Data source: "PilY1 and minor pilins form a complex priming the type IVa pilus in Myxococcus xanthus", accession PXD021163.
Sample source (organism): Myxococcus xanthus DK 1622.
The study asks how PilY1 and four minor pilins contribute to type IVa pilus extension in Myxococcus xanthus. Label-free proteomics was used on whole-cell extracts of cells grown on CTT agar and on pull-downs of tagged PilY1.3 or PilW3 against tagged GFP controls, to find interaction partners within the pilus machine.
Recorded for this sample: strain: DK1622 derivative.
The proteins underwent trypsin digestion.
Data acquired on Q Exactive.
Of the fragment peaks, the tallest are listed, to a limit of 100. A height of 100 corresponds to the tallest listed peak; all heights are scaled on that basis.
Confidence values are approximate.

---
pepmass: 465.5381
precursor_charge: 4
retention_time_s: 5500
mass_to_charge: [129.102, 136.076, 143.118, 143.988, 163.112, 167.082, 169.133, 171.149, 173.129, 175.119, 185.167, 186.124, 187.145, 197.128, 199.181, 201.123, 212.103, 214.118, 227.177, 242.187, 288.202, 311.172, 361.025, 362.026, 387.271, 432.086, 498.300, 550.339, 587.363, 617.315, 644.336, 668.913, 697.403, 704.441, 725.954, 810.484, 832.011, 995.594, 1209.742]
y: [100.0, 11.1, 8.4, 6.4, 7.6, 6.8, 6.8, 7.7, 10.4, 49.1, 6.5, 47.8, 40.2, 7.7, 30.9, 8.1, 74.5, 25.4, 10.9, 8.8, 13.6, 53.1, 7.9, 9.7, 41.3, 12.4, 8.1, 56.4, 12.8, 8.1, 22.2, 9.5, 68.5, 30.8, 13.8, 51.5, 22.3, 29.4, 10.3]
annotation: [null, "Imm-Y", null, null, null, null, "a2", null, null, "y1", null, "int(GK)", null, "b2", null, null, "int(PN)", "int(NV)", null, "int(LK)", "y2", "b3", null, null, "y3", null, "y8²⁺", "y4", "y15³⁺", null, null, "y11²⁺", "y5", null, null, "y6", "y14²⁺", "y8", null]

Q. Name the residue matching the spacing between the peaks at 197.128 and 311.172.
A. The interval measures 114.044 and matches asparagine (N), residue mass 114.043.

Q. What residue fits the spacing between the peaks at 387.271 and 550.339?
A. The difference is 163.068, which corresponds to tyrosine (Y), residue mass 163.063.

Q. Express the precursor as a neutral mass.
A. A neutral mass of 1858.123 Da follows from (m/z − 1.00728) × 4.

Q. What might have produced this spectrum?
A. VPNVLKNVGKLFYVIR 99%

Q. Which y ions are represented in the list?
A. y1, y2, y3, y4, y5, y6, y8, y11, y14 and y15.

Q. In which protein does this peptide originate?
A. Glycosyl transferase, group 2 family protein (MXAN_1944, Q1DAZ1), residues 217 to 232.

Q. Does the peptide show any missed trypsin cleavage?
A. The sequence shows 2: after K6 and K10.

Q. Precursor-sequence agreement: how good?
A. Error in ppm: +2.2 (calculated m/z 465.5371).